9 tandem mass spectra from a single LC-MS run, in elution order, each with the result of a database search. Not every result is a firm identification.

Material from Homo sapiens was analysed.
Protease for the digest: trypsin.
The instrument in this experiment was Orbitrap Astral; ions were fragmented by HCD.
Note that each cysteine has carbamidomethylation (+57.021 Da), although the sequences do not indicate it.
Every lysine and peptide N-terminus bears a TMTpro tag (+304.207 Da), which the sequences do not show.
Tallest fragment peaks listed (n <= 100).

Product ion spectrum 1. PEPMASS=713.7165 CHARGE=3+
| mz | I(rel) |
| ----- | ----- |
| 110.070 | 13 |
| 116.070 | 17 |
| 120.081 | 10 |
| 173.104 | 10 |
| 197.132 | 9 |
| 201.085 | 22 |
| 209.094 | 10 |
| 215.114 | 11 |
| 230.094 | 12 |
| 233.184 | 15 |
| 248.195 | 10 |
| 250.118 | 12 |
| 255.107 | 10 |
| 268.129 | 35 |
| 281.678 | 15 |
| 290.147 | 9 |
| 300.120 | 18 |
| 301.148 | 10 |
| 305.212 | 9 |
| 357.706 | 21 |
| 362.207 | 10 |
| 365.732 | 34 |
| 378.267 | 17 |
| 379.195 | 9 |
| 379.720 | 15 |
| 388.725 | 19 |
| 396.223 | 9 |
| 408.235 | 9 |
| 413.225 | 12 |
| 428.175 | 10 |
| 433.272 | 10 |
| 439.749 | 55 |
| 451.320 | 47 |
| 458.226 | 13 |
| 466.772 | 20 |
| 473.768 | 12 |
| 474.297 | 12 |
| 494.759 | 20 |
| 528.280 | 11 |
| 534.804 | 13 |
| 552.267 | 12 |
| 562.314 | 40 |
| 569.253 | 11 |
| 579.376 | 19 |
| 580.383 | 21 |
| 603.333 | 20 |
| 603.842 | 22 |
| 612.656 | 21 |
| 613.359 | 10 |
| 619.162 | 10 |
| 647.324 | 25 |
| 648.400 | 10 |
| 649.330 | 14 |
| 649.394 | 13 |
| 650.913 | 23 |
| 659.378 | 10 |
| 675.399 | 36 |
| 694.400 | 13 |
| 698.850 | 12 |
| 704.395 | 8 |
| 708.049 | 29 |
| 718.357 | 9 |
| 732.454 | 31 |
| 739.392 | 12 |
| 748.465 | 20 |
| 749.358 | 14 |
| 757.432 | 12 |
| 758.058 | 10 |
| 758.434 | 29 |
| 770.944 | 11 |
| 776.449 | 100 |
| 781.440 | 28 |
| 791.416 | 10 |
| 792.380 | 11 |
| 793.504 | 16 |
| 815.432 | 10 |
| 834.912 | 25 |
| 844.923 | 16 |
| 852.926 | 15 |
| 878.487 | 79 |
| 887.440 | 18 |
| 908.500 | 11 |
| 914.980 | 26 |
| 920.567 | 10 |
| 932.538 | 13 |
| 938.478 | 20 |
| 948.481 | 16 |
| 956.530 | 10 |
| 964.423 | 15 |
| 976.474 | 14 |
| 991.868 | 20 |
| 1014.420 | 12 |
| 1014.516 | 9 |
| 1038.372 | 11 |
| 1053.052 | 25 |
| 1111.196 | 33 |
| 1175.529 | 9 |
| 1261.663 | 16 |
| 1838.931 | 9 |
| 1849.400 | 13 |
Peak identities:
mz,ion
451.320,y1 +K
579.376,y2 +Q
694.400,y3 +D
781.440,y4 +S
878.487,y5 +P
439.749,y5^2
433.272,b1 +Q
562.314,b2 +E
675.399,b3 +L
776.449,b4 +T
1261.663,b9
281.678,y2-NH3^2
844.923,y13-H2O^2
758.434,b4-H2O
708.049,parent-NH3^3
300.120,internal PSD
428.175,internal PSDQ
305.212,whole tag
Peptide call: QELTPSTAEPSDQK
Chance of being right: 0.99
Next best: none

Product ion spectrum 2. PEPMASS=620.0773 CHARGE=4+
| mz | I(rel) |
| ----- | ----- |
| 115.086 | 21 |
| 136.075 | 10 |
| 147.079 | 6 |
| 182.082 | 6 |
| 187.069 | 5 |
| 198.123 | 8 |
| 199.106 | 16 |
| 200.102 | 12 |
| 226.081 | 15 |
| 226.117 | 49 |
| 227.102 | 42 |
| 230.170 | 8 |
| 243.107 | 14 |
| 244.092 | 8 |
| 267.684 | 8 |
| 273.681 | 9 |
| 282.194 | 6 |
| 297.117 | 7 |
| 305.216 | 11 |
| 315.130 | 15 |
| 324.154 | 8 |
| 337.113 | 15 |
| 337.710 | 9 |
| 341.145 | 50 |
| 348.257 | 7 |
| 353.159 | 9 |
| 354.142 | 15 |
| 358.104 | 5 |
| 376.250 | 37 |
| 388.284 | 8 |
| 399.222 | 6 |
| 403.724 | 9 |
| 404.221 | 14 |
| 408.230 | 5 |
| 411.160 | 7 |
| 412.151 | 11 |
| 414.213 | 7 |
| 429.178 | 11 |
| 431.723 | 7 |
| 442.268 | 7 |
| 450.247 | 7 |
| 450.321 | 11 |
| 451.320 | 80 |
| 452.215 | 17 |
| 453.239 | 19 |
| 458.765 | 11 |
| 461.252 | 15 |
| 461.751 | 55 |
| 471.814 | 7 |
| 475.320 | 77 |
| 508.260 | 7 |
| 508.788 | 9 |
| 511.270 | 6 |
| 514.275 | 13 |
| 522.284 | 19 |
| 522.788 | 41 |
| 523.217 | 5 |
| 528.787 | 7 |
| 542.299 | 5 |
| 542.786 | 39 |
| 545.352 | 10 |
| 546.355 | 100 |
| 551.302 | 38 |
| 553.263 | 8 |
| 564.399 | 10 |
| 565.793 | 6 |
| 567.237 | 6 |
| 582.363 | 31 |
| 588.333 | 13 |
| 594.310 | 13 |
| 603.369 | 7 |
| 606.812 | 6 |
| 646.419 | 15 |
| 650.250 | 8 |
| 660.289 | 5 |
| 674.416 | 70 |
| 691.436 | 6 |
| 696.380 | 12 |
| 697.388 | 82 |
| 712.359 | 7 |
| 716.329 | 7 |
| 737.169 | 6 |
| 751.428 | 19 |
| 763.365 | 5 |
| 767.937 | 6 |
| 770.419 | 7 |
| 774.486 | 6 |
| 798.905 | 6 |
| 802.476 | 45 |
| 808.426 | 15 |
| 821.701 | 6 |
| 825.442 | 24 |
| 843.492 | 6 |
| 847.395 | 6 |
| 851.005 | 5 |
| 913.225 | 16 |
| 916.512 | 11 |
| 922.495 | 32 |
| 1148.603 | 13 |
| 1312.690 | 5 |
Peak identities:
mz,ion
451.320,y1 +K
582.363,y2 +M
697.388,y3 +D
825.442,y4 +Q
922.495,y5 +P
461.751,y5^2
1148.603,y7 +PE
376.250,b1 +A
475.320,b2 +V
546.355,b3 +A
674.416,b4 +Q
802.476,b5 +Q
916.512,b6 +N
808.426,y4-NH3
404.221,y4-H2O^2
453.239,y5-NH3^2
565.793,y7-H2O^2
1312.690,b10-NH3
348.257,a1
646.419,a4
187.069,internal GE
198.123,internal PQ-CO
199.106,internal PE-CO
200.102,internal AQ
226.117,internal PQ
227.102,internal PE
243.107,internal QN
244.092,internal QD
297.117,internal QGE-H2O
315.130,internal QGE
324.154,internal PEP
341.145,internal PQD
452.215,internal PEPQ
567.237,internal PEPQD
305.216,whole tag
Peptide call: AVAQQNQGEVPEPQDMK
Chance of being right: 0.99
Next best: none

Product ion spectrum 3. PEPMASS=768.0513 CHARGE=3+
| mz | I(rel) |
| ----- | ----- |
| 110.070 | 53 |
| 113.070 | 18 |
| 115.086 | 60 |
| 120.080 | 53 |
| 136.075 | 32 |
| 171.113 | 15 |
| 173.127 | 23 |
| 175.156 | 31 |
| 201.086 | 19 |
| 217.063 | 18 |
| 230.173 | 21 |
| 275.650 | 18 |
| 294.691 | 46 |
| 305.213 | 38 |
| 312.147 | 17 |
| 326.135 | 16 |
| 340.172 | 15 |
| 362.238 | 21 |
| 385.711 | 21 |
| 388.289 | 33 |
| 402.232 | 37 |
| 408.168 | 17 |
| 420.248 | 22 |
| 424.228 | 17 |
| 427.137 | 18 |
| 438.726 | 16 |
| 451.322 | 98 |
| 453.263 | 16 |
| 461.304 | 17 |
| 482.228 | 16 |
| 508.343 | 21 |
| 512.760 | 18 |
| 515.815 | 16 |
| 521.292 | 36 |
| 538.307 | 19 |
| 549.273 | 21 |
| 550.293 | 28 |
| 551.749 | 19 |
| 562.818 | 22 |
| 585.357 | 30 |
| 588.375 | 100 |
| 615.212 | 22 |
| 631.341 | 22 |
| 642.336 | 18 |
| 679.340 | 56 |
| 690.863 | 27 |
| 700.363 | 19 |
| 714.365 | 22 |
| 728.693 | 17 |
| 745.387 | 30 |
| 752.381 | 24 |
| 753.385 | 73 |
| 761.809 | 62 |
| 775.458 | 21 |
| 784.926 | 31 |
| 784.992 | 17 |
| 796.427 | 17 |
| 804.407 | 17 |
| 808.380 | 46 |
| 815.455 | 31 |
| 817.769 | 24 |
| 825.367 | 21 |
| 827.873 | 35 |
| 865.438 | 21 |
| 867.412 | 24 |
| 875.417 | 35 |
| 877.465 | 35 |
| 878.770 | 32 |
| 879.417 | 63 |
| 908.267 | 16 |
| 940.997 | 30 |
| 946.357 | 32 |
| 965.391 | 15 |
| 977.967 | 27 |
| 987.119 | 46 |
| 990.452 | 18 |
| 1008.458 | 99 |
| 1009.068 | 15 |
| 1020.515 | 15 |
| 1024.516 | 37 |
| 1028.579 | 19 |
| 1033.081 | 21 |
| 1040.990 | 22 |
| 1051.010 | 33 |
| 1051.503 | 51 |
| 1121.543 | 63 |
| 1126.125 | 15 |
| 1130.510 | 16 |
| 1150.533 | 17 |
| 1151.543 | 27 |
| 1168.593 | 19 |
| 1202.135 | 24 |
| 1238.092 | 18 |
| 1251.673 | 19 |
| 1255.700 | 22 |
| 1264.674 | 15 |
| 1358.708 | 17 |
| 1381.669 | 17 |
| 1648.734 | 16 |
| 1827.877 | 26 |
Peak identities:
mz,ion
451.322,y1 +K
588.375,y2 +H
294.691,y2^2
1024.516,y5 +FCE
512.760,y5^2
550.293,b3 +MGG
679.340,b4 +E
808.380,b5 +E
879.417,b6 +A
1008.458,b7 +E
1121.543,b8 +I
990.452,b7-H2O
427.137,internal CEH
110.070,imm(H)
120.080,imm(F)
305.213,whole tag
Peptide call: MGGEEAEIRFCEHK selected as M+1
Chance of being right: 0.90
Next best: none

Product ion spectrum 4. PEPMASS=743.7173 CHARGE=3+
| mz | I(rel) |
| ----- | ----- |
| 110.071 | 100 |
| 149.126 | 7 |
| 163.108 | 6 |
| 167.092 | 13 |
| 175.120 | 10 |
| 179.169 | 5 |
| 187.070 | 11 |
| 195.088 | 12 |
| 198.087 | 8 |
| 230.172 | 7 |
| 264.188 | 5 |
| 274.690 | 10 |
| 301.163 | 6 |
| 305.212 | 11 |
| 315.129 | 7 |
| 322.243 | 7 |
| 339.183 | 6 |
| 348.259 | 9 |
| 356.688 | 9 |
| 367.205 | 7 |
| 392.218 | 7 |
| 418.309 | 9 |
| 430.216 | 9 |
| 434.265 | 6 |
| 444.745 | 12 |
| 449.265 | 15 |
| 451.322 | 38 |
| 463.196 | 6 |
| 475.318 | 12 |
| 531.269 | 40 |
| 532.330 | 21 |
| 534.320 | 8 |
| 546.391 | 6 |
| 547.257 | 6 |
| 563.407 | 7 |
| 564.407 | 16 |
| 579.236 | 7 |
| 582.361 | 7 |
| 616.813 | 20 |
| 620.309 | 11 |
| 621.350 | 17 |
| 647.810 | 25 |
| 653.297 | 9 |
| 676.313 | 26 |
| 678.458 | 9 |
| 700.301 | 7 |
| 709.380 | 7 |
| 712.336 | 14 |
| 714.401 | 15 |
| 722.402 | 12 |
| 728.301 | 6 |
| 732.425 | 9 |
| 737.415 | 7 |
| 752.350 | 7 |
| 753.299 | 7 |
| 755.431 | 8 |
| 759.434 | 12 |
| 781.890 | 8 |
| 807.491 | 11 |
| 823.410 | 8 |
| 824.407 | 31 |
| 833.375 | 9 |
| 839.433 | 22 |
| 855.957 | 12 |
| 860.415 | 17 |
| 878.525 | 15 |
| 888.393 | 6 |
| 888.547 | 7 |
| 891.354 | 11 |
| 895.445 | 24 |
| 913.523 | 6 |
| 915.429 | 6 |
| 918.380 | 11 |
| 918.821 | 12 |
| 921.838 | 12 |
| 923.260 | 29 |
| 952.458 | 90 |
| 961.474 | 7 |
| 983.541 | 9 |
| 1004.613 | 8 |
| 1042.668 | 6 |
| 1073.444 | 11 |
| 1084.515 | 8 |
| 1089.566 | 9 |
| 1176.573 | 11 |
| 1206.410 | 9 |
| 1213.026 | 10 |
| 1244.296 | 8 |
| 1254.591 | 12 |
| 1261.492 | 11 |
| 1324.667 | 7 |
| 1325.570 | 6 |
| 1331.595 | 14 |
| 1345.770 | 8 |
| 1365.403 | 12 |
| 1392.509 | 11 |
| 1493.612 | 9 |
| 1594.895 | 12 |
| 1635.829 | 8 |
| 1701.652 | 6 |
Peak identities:
mz,ion
451.322,y1 +K
564.407,y2 +I
678.458,y3 +N
807.491,y4 +E
878.525,y5 +A
709.380,b3 +QFQ[Deamidated]
824.407,b4 +D
895.445,b5 +A
952.458,b6 +G
676.313,b9^2 +HFD
833.375,b12^2 +AEN
546.391,y2-H2O
315.129,internal AEN
110.071,imm(H)
305.212,whole tag
Peptide call: QFQ[Deamidated]DAGHFDAENIK
Chance of being right: 0.50
Next best: Q[Deamidated]FQDAGHFDAENIK - 0.50

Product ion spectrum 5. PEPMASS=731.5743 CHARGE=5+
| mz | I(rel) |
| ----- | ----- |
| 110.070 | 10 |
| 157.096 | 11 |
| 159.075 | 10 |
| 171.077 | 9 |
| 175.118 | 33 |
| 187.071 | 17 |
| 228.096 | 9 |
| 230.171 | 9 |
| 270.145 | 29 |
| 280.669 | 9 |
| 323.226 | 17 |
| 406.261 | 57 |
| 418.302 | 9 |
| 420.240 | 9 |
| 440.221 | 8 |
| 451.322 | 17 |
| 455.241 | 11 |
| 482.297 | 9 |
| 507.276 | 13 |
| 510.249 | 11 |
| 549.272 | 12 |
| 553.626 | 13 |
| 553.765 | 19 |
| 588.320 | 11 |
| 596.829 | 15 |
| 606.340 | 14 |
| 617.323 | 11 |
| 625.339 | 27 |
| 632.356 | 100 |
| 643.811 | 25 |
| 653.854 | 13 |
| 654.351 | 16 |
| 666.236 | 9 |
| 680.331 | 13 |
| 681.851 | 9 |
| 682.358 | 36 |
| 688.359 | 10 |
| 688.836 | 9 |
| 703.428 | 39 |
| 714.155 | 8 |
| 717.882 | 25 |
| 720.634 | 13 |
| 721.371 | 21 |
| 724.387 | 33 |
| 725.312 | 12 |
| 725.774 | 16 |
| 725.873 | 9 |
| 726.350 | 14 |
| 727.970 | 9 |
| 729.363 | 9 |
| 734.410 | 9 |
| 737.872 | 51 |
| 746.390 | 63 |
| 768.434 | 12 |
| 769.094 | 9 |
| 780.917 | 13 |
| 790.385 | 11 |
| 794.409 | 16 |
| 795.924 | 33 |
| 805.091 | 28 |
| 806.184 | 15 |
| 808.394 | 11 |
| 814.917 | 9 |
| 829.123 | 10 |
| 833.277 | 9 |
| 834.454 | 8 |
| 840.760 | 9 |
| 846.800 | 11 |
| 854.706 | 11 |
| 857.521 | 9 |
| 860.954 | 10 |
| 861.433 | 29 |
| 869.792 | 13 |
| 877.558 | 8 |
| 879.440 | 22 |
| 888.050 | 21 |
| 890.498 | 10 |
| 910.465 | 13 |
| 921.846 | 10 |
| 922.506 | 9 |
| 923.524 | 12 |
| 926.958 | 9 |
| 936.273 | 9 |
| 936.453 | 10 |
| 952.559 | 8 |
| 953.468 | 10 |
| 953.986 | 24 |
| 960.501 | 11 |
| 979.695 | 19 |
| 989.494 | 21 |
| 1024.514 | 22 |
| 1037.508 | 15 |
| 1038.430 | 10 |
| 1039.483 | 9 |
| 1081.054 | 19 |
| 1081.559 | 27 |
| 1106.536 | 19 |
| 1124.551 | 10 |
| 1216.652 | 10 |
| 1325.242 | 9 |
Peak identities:
mz,ion
175.118,y1 +R
768.434,y8
596.829,y13^2
625.339,y14^2 +G
653.854,y15^2 +G
682.358,y16^2 +G
455.241,y16^3
717.882,y17^2 +A
746.390,y18^2 +G
795.924,y19^2 +V
953.468,y22^2 +GEE
1024.514,y24^2 +AA
1081.054,y25^2 +L
1216.652,y28^2 +TAV
420.240,b1 +D
507.276,b2 +S
606.340,b3 +V
721.371,b4 +D
808.394,b5 +S
879.440,b6 +A
936.453,b7 +G
1037.508,b8 +T
1124.551,b9 +S
654.351,y7-NH3
737.872,y18-NH3^2
588.320,b3-H2O
790.385,b5-H2O
861.433,b6-H2O
1106.536,b9-H2O
727.970,parent-NH3^5
270.145,internal PTA
482.297,internal PTAVL
1081.559,y25^2 iso1
Peptide call: DSVDSAGTSPTAVLAAGEEVGAGGGPGGGRPGAGTPLR selected as M+1
Chance of being right: 0.99
Next best: none

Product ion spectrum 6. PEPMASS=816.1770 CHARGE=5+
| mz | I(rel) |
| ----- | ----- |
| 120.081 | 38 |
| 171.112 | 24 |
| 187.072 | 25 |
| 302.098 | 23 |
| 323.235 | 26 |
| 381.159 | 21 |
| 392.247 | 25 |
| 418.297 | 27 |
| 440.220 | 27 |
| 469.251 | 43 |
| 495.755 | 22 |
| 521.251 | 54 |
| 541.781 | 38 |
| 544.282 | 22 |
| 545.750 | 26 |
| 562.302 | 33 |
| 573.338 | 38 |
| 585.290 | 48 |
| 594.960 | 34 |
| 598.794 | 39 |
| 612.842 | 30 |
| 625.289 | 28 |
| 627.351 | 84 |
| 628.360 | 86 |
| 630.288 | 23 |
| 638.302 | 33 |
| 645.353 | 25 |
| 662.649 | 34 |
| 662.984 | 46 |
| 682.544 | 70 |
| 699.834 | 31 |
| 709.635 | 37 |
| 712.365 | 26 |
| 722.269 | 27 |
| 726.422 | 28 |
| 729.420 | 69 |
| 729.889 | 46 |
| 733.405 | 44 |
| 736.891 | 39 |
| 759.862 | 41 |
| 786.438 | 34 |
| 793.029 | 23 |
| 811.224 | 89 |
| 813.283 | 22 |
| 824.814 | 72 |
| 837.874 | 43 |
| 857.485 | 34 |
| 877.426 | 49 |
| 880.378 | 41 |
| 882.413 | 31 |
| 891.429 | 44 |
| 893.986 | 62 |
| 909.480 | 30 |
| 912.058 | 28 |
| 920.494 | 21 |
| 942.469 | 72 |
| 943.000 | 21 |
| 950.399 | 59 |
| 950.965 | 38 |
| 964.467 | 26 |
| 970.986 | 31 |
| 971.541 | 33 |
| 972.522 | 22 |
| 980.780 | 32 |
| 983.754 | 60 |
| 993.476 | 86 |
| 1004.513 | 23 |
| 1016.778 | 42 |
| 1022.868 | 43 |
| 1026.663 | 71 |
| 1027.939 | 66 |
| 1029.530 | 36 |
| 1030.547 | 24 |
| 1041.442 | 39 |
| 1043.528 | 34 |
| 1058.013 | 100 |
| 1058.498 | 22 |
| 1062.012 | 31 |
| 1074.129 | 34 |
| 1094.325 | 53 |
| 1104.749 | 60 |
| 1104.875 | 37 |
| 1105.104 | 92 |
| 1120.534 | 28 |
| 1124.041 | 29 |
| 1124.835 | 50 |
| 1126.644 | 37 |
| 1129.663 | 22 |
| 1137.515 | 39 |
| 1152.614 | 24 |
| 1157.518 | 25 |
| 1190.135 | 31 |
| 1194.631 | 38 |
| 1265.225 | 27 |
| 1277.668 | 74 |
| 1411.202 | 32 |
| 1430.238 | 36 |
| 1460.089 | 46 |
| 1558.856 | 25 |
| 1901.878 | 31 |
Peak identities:
mz,ion
573.338,y5
729.420,y7 +GV
857.485,y9 +GA
1029.530,y11 +GD
418.297,b1 +L
891.429,b13^2
993.476,b15^2 +FG
662.649,b15^3
1137.515,b17^2 +QC
912.058,b22^3
950.399,b23^3 +D
882.413,b13-H2O^2
1157.518,b18-NH3^2
120.081,imm(F)
662.984,b15^3 iso1
Peptide call: LVHDMNHPPSGEYFGQCGGCGEDVVGDGAGVVALDR selected as M+1
Chance of being right: 0.65
Next best: other - 0.35

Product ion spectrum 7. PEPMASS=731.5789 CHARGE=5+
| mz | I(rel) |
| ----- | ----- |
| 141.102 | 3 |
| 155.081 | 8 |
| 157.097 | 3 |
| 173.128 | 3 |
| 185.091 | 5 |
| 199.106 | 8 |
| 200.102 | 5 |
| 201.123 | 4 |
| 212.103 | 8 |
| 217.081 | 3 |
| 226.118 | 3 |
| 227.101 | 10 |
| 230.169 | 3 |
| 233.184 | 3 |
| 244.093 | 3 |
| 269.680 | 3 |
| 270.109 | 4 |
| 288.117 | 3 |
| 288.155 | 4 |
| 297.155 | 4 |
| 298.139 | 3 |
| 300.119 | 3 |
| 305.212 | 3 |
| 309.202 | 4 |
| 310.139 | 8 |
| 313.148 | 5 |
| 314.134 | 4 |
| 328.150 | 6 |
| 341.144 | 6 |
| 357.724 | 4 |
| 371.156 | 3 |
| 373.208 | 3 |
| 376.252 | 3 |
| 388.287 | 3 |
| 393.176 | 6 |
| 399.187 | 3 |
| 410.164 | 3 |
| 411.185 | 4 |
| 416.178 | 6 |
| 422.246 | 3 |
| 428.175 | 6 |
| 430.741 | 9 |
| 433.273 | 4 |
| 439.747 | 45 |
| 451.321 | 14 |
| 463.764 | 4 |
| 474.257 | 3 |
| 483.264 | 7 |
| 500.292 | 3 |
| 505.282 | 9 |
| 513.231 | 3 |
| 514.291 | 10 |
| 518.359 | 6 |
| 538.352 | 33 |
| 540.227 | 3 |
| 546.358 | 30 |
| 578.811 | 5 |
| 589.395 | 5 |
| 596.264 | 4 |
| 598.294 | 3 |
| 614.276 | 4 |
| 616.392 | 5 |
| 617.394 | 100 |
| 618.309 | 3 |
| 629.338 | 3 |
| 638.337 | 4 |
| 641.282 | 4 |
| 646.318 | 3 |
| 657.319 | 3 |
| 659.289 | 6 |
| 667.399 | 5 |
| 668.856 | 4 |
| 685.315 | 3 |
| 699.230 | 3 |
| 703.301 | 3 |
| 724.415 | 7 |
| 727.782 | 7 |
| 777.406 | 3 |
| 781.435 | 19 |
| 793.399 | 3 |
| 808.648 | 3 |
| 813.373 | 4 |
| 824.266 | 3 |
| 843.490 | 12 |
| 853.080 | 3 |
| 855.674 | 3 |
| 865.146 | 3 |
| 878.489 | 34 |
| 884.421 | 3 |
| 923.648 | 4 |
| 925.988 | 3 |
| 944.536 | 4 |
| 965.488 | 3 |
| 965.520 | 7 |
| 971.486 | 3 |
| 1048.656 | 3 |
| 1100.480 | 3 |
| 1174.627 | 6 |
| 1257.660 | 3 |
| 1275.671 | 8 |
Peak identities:
mz,ion
451.321,y1 +K
538.352,y2 +S
269.680,y2^2
667.399,y3 +E
724.415,y4 +G
781.435,y5 +G
878.489,y6 +P
439.747,y6^2
965.520,y7 +S
483.264,y7^2
376.252,b1 +A
433.273,b2 +G
546.358,b3 +L
617.394,b4 +A
843.490,b6 +PE
944.536,b7 +T
1174.627,b9 +TE
1275.671,b10 +T
430.741,y6-H2O^2
474.257,y7-H2O^2
1257.660,b10-H2O
518.359,a3
589.395,a4
727.782,parent-H2O^5
155.081,internal PG
157.097,internal SP-CO
173.128,internal LS-CO
185.091,internal SP
199.106,internal TP
200.102,internal AQ
201.123,internal LS
212.103,internal PGG
217.081,internal SE
226.118,internal PAG
227.101,internal PE
244.093,internal GGE
270.109,internal ASE-H2O
288.117,internal ASE
288.155,internal SLS
297.155,internal PAGA
298.139,internal APE
310.139,internal PET-H2O
328.150,internal PET
341.144,internal PGGE
399.187,internal APET
416.178,internal QATD
428.175,internal PGGES
513.231,internal PAGASE
659.289,internal PETTET
305.212,whole tag
Peptide call: AGLAPETTETPAGASETAQATDLSLSPGGESK selected as M+1
Chance of being right: 0.90
Next best: none

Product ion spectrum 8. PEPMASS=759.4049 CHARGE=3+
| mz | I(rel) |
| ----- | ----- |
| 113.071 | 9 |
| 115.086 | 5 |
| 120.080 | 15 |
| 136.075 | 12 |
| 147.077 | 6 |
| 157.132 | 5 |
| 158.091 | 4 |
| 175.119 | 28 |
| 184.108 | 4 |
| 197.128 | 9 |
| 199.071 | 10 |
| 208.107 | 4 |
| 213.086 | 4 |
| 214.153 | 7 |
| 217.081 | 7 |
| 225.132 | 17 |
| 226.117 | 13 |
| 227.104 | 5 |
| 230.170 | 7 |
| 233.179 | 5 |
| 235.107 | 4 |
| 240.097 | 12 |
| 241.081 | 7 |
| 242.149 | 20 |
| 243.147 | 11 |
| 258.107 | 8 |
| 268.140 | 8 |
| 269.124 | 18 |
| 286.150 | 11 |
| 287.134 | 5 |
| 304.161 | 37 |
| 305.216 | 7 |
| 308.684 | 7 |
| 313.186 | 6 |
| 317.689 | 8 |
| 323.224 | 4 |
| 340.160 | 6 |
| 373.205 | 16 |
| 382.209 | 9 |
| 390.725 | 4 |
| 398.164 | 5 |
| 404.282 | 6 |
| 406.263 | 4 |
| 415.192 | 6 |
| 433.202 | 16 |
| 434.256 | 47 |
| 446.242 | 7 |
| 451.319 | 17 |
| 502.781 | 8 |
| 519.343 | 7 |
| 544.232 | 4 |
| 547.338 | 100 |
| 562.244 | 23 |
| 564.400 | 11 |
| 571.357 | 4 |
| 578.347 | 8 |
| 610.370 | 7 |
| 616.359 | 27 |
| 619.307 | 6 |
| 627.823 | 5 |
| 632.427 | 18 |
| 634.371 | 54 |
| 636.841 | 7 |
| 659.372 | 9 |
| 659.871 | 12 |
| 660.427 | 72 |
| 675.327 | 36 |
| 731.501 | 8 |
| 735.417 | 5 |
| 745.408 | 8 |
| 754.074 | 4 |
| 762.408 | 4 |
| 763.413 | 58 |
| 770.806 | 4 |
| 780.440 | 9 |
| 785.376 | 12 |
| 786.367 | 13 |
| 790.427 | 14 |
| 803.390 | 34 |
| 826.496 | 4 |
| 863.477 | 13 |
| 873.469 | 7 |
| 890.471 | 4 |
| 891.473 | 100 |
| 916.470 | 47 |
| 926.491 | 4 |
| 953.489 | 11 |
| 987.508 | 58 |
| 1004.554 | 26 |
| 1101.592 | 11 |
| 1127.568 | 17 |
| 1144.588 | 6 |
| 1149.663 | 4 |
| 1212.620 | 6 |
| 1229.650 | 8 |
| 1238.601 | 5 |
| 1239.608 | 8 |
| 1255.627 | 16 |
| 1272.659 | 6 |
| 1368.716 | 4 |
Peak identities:
mz,ion
175.119,y1 +R
304.161,y2 +E
433.202,y3 +E
562.244,y4 +E
675.327,y5 +L
803.390,y6 +Q
916.470,y7 +L
987.508,y8 +A
1272.659,y10 +Q[Deamidated]R
434.256,b1 +E
547.338,b2 +L
634.371,b3 +S
763.413,b4 +E
891.473,b5 +Q
1004.554,b6 +I
158.091,y1-NH3
286.150,y2-H2O
287.134,y2-NH3
415.192,y3-H2O
544.232,y4-H2O
785.376,y6-H2O
786.367,y6-NH3
1255.627,y10-NH3
627.823,y10-H2O^2
1368.716,y11-NH3
616.359,b3-H2O
745.408,b4-H2O
873.469,b5-H2O
406.263,a1
519.343,a2
735.417,a4
863.477,a5
199.071,internal SE-H2O
214.153,internal QI-CO
217.081,internal SE
240.097,internal EQ-H2O
242.149,internal QI
258.107,internal EQ
313.186,internal ALQ
305.216,whole tag
Peptide call: ELSEQIQ[Deamidated]RALQLEEER
Chance of being right: 0.90
Next best: none

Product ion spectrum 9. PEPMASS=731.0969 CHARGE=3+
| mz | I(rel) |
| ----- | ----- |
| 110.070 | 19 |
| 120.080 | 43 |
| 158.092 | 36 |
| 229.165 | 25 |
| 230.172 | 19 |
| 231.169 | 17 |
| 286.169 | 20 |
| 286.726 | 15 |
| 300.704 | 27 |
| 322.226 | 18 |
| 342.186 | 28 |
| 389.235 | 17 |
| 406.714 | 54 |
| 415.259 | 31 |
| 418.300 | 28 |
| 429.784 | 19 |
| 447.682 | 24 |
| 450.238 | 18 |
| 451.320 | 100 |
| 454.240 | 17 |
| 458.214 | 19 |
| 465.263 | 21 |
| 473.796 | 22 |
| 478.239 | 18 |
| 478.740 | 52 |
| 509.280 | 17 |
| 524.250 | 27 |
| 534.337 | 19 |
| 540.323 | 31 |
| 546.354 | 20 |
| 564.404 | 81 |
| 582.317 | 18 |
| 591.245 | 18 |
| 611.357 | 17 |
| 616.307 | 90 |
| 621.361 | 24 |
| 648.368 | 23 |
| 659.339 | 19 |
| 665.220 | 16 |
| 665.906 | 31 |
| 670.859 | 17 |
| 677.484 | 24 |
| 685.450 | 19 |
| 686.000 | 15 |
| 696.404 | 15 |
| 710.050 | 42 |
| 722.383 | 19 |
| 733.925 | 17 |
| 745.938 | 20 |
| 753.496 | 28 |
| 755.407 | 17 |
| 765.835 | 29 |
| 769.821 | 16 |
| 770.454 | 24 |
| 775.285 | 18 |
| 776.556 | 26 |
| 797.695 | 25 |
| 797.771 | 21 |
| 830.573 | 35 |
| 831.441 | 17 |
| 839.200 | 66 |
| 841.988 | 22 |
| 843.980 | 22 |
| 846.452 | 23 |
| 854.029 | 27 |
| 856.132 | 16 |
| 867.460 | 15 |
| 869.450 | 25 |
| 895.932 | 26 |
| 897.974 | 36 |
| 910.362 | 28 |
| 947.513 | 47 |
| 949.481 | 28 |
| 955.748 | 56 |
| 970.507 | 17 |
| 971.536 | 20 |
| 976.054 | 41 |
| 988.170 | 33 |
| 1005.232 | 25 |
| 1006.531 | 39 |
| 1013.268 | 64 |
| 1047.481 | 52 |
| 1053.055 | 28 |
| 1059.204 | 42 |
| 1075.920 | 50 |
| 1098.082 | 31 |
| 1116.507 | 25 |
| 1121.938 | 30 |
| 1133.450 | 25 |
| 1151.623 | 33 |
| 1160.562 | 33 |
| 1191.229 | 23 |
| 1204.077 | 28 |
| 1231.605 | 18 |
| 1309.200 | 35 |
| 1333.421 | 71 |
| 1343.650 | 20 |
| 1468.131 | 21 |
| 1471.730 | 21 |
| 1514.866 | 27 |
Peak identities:
mz,ion
451.320,y1 +K
564.404,y2 +L
677.484,y3 +I
776.556,y4 +V
582.317,b3 +GGY
1047.481,b7
1160.562,b8 +L
1231.605,b9 +A
120.080,imm(F)
Peptide call: GGYTFCGLAALVILK
Chance of being right: 0.90
Next best: none